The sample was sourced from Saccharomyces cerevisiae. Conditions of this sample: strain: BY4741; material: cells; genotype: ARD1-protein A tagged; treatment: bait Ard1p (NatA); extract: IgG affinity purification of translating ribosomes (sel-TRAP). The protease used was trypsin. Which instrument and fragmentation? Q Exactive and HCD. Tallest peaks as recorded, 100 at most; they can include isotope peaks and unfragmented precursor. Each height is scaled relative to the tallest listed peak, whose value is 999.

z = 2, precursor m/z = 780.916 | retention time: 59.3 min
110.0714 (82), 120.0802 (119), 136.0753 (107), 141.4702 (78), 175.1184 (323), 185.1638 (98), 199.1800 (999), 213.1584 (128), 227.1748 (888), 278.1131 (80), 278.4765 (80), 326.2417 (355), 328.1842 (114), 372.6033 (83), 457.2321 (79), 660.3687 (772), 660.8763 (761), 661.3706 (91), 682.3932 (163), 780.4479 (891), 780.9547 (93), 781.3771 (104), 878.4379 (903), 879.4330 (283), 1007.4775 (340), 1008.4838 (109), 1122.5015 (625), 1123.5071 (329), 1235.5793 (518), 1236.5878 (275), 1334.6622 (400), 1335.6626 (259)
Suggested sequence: LIVLDEPTNYLDR
Confidence: likely, 65%
Alternatives: LLVLDEPTNYLDR [unlikely, 30%]
Neutral mass: 1559.817 Da
Fragment matches, taking the likeliest candidate: 136.08 immonium Y | 175.12 y1 | 185.16 int IV-CO | 199.18 a2 | 213.16 int IV | 227.17 b2 | 278.11 int NY | 326.24 b3 | 328.18 int VLD | 878.44 y7 | 1007.48 y8 | 1008.48 y8 13C | 1122.50 y9 | 1123.51 y9 13C | 1235.58 y10 | 1236.59 y10 13C | 1334.66 y11 | 1335.66 y11 13C